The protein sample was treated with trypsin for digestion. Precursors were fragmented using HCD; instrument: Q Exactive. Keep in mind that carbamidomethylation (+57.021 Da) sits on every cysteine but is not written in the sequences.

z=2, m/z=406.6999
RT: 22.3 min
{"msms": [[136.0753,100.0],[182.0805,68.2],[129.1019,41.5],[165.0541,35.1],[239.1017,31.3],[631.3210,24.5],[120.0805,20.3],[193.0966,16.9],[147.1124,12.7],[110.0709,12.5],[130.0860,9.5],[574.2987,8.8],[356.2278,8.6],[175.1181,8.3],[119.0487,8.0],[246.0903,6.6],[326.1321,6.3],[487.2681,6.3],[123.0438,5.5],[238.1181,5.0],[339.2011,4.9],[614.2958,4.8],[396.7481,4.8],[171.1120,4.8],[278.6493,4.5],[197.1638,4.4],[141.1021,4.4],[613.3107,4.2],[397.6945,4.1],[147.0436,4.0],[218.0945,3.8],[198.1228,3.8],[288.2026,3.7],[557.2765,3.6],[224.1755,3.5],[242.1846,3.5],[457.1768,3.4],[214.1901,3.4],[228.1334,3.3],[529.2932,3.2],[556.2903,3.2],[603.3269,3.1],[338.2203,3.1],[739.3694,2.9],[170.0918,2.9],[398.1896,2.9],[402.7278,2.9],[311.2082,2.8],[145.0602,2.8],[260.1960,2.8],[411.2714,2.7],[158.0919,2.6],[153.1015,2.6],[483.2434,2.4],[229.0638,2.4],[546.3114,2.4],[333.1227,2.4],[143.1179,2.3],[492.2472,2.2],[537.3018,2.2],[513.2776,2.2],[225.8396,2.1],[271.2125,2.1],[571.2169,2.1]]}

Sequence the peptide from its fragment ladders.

Since the precursor at m/z 406.6999 has charge 2+, its neutral mass is 811.385 Da.

Beginning at water plus a proton (19.018), read the y ions from the C-terminus:
y1 182.0805: +163.0627 = Y
y2 239.1017: +57.0212 = G
y3 326.1321: +87.0304 = S
y4 457.1768: +131.0447 = M
y5 571.2169: +114.0401 = N
From the last y ion up to MH+: 241.18 = a gap, perhaps K + L/I

b series, reading in from the N-terminus, initial value a proton (1.007):
b2 242.1846: +241.1773 = a gap, perhaps K + L/I
b3 356.2278: +114.0432 = N
b4 487.2681: +131.0403 = M
b5 574.2987: +87.0306 = S
b6 631.3210: +57.0223 = G
Between the last b ion and the whole peptide (MH+ - H2O): 163.06 = Y

Putting the steps together: <gap 241.1773>NMSGY. This is not a full sequence.

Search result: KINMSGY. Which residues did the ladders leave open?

KI accounts for the 241.1773 gap (calc. 241.179).
Its calculated mass is 811.390 Da, and the precursor gives 811.385.

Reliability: 98%
Fragment matches: 136.0753 = imm Y | 145.0602 = int(SG) | 182.0805 = y1 | 214.1901 = a2 | 218.0945 = int(NM-CO) | 224.1755 = b2-H2O | 228.1334 = int(IN) | 239.1017 = y2 | 242.1846 = b2 | 246.0903 = int(NM) | 278.6493 = b5-H2O(2+) | 326.1321 = y3 | 333.1227 = int(NMS) | 338.2203 = b3-H2O | 339.2011 = b3-NH3 | 356.2278 = b3 | 397.6945 = precursor-H2O(2+) | 398.1896 = precursor-NH3(2+) | 457.1768 = y4 | 487.2681 = b4 | 556.2903 = b5-H2O | 557.2765 = b5-NH3 | 571.2169 = y5 | 574.2987 = b5 | 603.3269 = a6 | 613.3107 = b6-H2O | 614.2958 = b6-NH3 | 631.3210 = b6